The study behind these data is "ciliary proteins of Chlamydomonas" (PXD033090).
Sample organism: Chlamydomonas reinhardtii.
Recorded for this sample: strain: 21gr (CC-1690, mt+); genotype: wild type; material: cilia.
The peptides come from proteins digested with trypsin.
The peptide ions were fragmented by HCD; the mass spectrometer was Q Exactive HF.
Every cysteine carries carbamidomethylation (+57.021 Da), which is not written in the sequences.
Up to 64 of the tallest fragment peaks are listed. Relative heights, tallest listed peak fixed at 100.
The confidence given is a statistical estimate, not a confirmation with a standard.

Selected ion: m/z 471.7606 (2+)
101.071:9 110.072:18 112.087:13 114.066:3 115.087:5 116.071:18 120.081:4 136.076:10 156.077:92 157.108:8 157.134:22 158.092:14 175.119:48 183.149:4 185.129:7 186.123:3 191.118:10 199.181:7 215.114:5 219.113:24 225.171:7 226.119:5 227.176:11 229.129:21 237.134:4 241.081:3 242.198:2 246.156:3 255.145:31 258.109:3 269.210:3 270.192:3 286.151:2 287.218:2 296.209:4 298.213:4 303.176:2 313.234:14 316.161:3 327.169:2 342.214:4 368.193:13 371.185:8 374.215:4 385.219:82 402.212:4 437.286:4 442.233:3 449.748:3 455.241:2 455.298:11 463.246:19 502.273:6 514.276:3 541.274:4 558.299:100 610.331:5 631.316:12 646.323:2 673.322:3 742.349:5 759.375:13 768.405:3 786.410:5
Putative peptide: RLDPQTGR, probability 99%
Calculated monoisotopic mass: 941.5043 Da; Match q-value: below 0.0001; Precursor neutral mass: 941.507 Da
Explained peaks: imm(Q) at 101.071 | imm(R-NH3) at 112.087 | y1-H2O+ at 157.108 | y1-NH3+ at 158.092 | y1+ at 175.119 | y2-NH3+ at 215.114 | int(PQ) at 226.119 | a2+ at 242.198 | b2+ at 270.192 | y3-NH3+ at 316.161 | b3-NH3+ at 368.193 | b3+ at 385.219 | parent-NH3++ at 463.246 | y5-NH3+ at 541.274 | y5+ at 558.299 | b5+ at 610.331 | y6+ at 673.322 | b7+ at 768.405 | y7+ at 786.410